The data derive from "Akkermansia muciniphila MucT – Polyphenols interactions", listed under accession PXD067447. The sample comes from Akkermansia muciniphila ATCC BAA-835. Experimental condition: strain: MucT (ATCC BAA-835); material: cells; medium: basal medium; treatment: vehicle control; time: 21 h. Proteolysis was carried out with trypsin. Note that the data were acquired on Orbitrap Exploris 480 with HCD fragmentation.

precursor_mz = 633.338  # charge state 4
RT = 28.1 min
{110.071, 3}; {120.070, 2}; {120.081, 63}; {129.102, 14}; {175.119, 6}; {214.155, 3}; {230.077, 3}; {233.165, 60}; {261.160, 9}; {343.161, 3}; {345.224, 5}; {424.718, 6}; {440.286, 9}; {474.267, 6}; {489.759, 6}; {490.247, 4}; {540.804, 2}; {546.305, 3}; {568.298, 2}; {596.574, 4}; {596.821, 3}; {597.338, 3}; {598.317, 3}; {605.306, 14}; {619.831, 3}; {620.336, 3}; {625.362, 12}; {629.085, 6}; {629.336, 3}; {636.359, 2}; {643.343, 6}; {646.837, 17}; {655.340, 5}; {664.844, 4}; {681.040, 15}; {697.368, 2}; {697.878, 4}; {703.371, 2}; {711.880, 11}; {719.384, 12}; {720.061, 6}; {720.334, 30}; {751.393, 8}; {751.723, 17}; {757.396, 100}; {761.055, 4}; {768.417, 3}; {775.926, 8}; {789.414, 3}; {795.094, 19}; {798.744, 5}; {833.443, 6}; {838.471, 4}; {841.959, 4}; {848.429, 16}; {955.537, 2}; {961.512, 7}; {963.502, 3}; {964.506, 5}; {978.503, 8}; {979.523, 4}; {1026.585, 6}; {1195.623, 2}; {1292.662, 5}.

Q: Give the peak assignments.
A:
y1	175.119
y3	345.224
y4	474.267
y5	605.306
y6	720.334
y7	848.429
y7^2	424.718
y8	961.512
y10	1195.623
y10^2	598.317
y11	1292.662
y11^2	646.837
y14^2	838.471
y16^2	964.506
y16^3	643.343
y17^3	681.040
y18^3	719.384
y19^3	757.396
y19^4	568.298
y20^3	795.094
b2	261.160
b10^2	619.831
b12^2	711.880
b14^2	841.959
b16^2	963.502
b12-NH3^2	703.371
b14-NH3^2	833.443
a2	233.165
prec-NH3^4	629.085
internal ND	230.077
internal IND	343.161
Imm-H	110.071
Imm-F	120.081
b10^2 13C	620.336
prec-NH3^4 13C	629.336

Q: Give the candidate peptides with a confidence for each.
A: FINDLHDRVKPSFLKDMEAVR
Reliability: very high